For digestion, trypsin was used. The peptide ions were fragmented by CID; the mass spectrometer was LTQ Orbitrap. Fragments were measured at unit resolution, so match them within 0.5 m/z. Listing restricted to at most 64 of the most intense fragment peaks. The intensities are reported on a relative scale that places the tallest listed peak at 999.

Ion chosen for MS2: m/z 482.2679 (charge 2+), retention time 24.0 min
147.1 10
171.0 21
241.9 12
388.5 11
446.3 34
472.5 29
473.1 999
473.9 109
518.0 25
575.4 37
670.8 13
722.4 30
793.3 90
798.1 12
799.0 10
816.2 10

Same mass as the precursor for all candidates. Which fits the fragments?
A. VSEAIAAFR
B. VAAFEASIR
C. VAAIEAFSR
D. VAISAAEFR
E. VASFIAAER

Choice B, VAAFEASIR.

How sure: 99%
Marked peaks:
446.3: y4
575.4: y5 +E
722.4: y6 +F
793.3: y7 +A
171.0: b2 +VA
518.0: b5 +AFE
473.1: prec-18^2